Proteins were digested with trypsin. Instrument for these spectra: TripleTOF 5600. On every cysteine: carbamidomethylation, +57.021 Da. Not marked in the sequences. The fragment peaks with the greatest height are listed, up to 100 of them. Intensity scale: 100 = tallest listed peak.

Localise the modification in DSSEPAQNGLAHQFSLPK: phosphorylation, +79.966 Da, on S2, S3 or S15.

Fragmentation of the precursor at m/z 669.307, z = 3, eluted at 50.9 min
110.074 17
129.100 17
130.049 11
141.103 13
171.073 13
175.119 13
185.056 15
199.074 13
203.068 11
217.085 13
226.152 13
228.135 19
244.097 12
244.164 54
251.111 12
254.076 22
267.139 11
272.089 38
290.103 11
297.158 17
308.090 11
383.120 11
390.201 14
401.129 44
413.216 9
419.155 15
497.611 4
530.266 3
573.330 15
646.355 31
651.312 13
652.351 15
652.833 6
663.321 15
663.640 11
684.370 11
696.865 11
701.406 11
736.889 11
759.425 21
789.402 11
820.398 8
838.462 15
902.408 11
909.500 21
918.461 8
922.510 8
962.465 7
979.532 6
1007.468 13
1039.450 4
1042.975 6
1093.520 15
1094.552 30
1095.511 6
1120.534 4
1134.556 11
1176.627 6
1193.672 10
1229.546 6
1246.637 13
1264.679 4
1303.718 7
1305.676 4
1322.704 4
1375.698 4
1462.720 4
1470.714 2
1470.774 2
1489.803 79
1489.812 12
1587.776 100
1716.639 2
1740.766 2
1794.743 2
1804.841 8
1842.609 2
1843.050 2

Fits S15, not S3: b3 at 290.103, y8 at 1007.468 and y14 at 1587.776. For y16(2+) at 902.408, y8 at 1007.468 and y14 at 1587.776, S15 gives a match and placement on S2 gives none. DSSEPAQNGLAHQFS[Phospho]LPK, with S15 as the site.

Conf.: very high
Fragment annotation: y2 (244.164) | y8 (1007.468) | y9 (1120.534) | y14 (1587.776) | y16(2+) (902.408) | b2 (203.068) | b3 (290.103) | y2-18 (226.152) | y5-98 (573.330) | y6-98 (701.406) | y7-98 (838.462) | y8-98 (909.500) | y13-98(2+) (696.865) | y14-98 (1489.803) | b2-18 (185.056) | b3-18 (272.089) | b4-18 (401.129) | p-17(3+) (663.640) | int(QNGL) (413.216) | imm. H (110.074)